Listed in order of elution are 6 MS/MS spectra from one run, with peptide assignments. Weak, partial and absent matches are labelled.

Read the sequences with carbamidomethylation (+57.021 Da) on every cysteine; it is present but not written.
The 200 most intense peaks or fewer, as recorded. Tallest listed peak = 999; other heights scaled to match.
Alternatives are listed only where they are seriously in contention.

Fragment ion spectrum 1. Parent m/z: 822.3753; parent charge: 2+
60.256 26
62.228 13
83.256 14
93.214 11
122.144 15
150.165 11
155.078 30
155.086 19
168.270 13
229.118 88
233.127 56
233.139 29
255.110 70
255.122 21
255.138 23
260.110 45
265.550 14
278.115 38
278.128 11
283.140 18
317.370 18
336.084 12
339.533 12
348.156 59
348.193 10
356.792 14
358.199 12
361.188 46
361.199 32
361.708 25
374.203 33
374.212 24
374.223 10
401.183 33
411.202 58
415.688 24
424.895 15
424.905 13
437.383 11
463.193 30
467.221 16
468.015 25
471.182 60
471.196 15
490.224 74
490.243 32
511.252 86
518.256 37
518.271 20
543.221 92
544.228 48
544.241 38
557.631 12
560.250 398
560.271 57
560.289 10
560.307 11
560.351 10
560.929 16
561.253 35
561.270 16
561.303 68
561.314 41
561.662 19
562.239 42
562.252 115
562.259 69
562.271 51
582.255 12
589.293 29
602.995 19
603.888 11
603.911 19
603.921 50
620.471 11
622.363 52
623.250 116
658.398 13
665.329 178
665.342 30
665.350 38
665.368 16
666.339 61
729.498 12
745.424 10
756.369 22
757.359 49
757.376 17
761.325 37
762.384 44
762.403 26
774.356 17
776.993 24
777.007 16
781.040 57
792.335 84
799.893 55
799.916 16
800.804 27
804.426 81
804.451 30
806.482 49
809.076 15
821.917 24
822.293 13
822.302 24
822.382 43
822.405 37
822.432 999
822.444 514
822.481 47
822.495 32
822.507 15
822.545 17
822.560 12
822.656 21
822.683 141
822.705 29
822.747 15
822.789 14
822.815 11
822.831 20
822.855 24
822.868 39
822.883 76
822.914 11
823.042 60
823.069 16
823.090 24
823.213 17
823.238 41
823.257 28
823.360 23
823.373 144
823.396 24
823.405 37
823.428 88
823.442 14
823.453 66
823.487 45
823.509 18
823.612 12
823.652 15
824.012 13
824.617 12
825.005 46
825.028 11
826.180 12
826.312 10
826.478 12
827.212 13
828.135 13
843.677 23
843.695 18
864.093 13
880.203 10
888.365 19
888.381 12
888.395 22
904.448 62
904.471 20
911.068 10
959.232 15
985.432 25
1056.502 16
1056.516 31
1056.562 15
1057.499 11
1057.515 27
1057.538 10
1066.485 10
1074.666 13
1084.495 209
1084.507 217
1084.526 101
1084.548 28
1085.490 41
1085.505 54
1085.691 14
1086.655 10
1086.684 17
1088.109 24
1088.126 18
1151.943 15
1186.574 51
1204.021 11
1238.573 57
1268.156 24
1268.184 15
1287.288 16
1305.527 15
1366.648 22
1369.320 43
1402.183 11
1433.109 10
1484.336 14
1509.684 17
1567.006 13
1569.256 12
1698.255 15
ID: SGQSEDRQPVPGQQM
Est. probability: 75%
Close rivals: another sequence or form - 25%
Annotation:
* 278.12 = y(2)
* 463.19 = y(4)
* 560.25 = y(5)
* 756.37 = y(7)
* 888.40 = b(8)
* 985.43 = b(9)
* 1084.51 = b(10)
* 1238.57 = b(12)
* 1366.65 = b(13)
* 543.22 = y(5)-NH3
* 255.11 = b(3)-H2O
* 471.18 = b(5)-H2O
* 1066.49 = b(10)-H2O
* 1056.50 = a(10)
* 283.14 = int(PGQ)
* 544.23 = y(5)-NH3 isotope
* 757.38 = y(7) isotope
* 1057.50 = a(10) isotope

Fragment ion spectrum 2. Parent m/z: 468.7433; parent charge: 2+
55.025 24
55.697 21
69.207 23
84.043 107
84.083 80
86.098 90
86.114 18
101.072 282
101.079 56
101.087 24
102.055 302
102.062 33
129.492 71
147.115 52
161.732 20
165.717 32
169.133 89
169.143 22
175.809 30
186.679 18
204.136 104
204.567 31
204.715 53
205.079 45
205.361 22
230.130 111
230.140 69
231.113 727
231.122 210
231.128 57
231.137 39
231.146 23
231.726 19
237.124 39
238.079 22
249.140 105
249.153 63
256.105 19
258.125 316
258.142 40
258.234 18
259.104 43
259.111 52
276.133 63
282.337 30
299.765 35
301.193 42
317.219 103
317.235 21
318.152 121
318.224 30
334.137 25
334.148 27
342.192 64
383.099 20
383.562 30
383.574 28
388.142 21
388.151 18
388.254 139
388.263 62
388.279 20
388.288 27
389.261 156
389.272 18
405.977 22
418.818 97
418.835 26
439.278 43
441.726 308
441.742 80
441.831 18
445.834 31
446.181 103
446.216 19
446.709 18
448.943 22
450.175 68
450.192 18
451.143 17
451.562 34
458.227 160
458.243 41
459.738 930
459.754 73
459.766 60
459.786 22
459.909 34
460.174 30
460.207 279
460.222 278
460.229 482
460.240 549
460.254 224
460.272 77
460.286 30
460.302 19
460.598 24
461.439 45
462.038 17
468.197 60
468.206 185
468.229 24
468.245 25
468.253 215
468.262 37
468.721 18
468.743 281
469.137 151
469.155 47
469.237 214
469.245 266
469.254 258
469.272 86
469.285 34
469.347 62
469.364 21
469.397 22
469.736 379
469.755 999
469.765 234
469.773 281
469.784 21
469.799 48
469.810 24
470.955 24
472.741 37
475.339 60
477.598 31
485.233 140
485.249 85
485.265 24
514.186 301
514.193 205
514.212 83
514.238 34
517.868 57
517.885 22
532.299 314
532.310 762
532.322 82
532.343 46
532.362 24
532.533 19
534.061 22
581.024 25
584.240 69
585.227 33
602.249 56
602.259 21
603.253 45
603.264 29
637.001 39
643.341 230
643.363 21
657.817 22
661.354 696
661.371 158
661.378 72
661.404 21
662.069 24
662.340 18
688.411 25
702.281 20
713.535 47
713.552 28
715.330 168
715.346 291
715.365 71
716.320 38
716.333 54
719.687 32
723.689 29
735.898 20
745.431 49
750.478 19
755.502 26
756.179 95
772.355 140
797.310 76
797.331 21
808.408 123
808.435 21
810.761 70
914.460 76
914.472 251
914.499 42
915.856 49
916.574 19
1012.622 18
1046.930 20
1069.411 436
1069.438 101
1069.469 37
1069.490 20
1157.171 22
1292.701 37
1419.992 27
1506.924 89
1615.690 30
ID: QFEGSALGK
Est. probability: 99%
Mods: none
Chemical formula: C41H65N11O14
Precursor error: +0.9 ppm
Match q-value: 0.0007
Annotation:
* 147.12 = y(1)
* 204.14 = y(2)
* 317.22 = y(3)
* 388.25 = y(4)
* 532.31 = y(6)
* 661.35 = y(7)
* 808.41 = y(8)
* 276.13 = b(2)
* 258.14 = y(6)-NH3^2+
* 643.34 = y(7)-H2O
* 258.13 = b(2)-H2O
* 259.11 = b(2)-NH3
* 388.15 = b(3)-NH3
* 602.25 = b(6)-H2O
* 715.35 = b(7)-H2O
* 716.32 = b(7)-NH3
* 772.36 = b(8)-H2O
* 101.07 = a(1)
* 459.74 = prec-H2O^2+
* 460.23 = prec-NH3^2+
* 468.74 = prec^2+
* 84.04 = imm E-H2O
* 86.10 = imm L/I
* 102.06 = imm E
* 318.22 = y(3) isotope
* 603.25 = b(6)-H2O isotope

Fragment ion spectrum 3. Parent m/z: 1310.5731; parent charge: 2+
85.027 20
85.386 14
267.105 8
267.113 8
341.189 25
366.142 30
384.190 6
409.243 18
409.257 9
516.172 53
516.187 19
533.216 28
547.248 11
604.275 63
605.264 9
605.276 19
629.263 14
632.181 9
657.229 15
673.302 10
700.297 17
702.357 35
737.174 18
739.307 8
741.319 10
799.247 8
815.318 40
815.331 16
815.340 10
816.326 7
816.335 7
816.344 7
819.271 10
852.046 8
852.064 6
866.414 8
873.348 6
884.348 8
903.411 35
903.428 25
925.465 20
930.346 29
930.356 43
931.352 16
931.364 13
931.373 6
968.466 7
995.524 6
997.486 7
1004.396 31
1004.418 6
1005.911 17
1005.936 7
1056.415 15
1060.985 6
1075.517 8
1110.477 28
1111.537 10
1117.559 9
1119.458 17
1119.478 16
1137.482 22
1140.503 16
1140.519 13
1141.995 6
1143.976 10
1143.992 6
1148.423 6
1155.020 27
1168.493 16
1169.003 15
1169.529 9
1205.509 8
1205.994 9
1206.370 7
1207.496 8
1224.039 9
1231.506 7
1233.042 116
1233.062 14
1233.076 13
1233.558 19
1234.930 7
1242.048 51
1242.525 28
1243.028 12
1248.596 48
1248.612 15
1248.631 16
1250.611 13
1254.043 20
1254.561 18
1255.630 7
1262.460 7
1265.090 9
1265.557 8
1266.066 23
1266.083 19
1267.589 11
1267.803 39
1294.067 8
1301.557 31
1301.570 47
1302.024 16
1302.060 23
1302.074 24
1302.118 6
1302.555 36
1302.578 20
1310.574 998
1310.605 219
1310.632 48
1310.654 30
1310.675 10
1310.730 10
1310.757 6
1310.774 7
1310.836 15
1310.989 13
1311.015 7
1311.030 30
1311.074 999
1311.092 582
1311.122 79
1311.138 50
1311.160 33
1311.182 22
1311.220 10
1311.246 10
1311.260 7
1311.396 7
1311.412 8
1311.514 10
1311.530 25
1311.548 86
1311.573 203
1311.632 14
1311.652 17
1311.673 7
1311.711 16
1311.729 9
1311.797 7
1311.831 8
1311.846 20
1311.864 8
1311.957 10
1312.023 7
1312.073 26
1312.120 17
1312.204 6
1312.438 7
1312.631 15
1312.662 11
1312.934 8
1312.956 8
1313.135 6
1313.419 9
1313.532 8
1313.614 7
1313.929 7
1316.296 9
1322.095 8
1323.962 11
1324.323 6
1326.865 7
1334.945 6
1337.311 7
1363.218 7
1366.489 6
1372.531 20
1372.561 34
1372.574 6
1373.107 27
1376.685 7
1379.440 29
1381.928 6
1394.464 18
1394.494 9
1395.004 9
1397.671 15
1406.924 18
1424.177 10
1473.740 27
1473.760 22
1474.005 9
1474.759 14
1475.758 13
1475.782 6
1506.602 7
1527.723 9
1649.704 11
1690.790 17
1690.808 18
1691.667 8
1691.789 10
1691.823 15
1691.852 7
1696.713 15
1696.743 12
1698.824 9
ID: LPECEADDGCPKPPEIAHGYVEH
Est. probability: 99%
Mods: only the fixed ones
Chemical formula: C112H166N30O39S2
Precursor error: -2.0 ppm
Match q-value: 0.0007
Annotation:
* 384.19 = y(3)
* 547.25 = y(4)
* 604.28 = y(5)
* 741.32 = y(6)
* 925.47 = y(8)
* 1248.60 = y(11)
* 1376.69 = y(12)
* 1473.74 = y(13)
* 1690.81 = y(15)
* 903.41 = y(16)^2+
* 1060.99 = y(19)^2+
* 1205.51 = y(21)^2+
* 1254.04 = y(22)^2+
* 629.26 = b(5)
* 700.30 = b(6)
* 815.32 = b(7)
* 930.35 = b(8)
* 1372.56 = b(12)
* 1233.04 = b(22)^2+
* 267.11 = y(2)-H2O
* 1110.48 = b(20)-NH3^2+
* 1224.04 = b(22)-H2O^2+
* 1301.57 = prec-H2O^2+
* 1310.57 = prec^2+
* 516.17 = int(PECE)
* 605.28 = y(5) isotope
* 816.33 = b(7) isotope
* 931.35 = b(8) isotope
* 1302.07 = prec-H2O^2+ isotope
* 1302.58 = prec-H2O^2+ 2nd isotope
* 1691.82 = y(15) isotope

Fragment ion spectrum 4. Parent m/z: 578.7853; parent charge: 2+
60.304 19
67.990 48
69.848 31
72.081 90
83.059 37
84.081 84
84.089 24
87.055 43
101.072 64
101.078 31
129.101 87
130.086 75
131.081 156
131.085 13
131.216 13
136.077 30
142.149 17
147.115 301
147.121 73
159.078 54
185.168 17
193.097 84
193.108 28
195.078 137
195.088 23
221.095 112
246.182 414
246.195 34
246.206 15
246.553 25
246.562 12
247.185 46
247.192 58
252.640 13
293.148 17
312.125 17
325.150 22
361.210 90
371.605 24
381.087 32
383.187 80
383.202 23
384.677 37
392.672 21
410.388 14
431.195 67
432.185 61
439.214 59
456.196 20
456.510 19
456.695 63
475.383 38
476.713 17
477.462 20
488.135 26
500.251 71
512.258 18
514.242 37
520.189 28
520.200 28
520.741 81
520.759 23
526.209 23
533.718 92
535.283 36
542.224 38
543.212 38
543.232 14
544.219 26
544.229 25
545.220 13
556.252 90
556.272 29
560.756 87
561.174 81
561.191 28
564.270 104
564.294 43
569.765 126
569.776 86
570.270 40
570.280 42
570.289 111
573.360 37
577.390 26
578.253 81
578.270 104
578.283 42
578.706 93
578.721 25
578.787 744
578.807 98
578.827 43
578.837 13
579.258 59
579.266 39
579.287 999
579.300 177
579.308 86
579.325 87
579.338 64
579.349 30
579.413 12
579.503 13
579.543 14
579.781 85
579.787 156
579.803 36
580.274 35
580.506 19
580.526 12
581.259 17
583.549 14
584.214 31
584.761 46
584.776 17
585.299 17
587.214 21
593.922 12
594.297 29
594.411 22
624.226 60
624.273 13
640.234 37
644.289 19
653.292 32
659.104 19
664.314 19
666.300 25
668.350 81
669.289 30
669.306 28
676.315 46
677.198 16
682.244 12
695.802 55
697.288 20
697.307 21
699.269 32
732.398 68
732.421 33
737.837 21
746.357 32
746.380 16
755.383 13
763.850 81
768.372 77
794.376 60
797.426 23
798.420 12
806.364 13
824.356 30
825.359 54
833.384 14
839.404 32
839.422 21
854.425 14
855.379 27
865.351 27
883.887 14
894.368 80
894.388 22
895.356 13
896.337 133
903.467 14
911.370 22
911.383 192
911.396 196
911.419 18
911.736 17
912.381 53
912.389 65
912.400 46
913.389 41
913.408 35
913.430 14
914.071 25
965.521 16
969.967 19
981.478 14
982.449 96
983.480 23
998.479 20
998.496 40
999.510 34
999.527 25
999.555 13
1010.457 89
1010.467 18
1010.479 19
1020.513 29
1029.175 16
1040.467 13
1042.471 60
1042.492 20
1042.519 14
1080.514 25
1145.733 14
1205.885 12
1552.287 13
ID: unidentified

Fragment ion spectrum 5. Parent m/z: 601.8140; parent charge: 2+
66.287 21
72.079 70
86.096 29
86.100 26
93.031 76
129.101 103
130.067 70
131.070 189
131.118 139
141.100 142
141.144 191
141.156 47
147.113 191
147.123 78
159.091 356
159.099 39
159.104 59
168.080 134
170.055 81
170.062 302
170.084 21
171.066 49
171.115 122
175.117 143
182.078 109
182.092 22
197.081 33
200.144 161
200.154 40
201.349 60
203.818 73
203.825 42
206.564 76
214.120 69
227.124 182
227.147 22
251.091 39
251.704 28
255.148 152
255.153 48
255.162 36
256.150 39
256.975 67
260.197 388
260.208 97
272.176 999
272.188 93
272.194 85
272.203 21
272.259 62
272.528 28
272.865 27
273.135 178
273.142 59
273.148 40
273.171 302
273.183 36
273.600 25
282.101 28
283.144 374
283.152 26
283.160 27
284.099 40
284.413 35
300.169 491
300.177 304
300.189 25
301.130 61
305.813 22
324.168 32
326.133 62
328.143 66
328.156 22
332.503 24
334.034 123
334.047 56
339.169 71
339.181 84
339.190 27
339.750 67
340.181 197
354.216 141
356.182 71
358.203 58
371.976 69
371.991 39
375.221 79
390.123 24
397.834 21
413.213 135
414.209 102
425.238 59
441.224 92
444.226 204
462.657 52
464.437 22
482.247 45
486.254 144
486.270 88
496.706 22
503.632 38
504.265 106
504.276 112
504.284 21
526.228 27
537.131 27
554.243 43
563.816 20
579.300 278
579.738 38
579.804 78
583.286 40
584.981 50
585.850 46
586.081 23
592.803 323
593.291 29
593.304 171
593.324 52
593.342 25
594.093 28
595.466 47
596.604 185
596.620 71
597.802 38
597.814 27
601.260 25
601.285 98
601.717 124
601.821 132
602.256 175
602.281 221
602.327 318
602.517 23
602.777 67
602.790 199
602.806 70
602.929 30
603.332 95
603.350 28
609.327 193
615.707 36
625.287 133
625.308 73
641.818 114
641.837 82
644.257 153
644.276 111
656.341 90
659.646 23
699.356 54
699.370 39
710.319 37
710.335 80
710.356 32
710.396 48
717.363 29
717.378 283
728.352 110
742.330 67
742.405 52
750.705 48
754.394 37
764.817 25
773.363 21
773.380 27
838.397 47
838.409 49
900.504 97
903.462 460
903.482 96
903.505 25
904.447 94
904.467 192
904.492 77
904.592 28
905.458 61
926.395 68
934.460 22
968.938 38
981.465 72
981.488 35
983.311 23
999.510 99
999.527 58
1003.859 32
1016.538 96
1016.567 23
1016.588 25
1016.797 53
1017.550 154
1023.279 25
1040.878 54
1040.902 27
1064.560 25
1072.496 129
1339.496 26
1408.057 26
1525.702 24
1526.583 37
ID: WLWNVEDLK
Est. probability: 99%
Mods: none
Chemical formula: C58H83N13O15
Precursor error: +0.2 ppm
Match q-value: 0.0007
Annotation:
* 147.11 = y(1)
* 260.20 = y(2)
* 375.22 = y(3)
* 504.27 = y(4)
* 717.38 = y(6)
* 903.46 = y(7)
* 1016.54 = y(8)
* 300.17 = b(2)
* 486.25 = b(3)
* 699.36 = b(5)
* 129.10 = y(1)-H2O
* 358.20 = y(3)-NH3
* 699.37 = y(6)-H2O
* 999.51 = y(8)-NH3
* 926.40 = b(7)-NH3
* 272.18 = a(2)
* 592.80 = prec-H2O^2+
* 593.29 = prec-NH3^2+
* 72.08 = imm V
* 86.10 = imm L/I
* 159.09 = imm W
* 593.30 = prec-H2O^2+ isotope

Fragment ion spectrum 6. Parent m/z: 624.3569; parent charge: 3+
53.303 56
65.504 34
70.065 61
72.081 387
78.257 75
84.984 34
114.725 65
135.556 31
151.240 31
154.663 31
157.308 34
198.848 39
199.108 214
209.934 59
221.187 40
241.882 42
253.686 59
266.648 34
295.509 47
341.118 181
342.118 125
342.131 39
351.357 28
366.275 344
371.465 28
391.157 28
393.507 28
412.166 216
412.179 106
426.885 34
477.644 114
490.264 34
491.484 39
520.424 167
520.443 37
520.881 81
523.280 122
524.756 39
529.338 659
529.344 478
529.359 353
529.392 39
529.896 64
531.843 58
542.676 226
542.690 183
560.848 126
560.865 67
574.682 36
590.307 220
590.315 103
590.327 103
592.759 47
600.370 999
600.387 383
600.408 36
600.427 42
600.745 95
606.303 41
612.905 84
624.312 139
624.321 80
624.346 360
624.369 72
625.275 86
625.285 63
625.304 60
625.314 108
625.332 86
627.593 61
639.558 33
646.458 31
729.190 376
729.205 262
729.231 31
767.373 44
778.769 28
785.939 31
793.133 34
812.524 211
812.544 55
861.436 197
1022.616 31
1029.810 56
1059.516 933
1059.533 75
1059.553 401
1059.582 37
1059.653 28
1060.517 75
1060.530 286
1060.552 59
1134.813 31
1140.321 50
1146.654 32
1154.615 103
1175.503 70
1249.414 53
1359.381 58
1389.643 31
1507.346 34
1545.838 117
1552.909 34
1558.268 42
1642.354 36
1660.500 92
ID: none found

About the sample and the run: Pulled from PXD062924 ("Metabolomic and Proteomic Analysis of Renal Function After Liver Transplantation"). Biological source: Homo sapiens. Conditions of this sample: run type: pooled QC; method: iterative MS/MS, 8 µl injection, HSA/immunoglobulin depleted. Protein cleavage by trypsin. Frag. method: CID.